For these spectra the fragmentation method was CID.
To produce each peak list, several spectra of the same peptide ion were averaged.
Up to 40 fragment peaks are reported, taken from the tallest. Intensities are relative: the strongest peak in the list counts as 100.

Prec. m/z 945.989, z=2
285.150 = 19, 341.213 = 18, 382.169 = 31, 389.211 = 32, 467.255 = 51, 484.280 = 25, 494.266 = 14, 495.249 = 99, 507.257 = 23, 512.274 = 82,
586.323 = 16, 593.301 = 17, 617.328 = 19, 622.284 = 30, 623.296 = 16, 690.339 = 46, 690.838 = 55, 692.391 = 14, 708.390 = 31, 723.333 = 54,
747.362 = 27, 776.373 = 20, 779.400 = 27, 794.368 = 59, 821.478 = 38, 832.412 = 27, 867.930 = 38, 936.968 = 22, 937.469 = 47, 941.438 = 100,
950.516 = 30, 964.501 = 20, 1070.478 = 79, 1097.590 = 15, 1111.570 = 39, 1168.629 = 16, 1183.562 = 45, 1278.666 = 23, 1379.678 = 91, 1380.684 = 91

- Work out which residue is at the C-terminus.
  It is arginine (R).

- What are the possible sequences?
  GVALGNPVLEFATDFNAR (0.99)

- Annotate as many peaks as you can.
  y4 507.257 | y5 622.284 | y6 723.333 | y7 794.368 | y8 941.438 | y9 1070.478 | y10 1183.562 | y12 1379.678 | y12^2 690.339 | y13^2 747.362 | y15^2 832.412 | y16^2 867.930 | b4 341.213 | b6 512.274 | b8 708.390 | b9 821.478 | b10 950.516 | b11 1097.590 | b12 1168.629 | b6-18 494.266 | b6-17 495.249 | a6 484.280 | parent-18^2 936.968 | parent-17^2 937.469 | internal LGN 285.150 | internal PVLEF 586.323 | y5+i 623.296 | y12^2+i 690.838 | y12+i 1380.684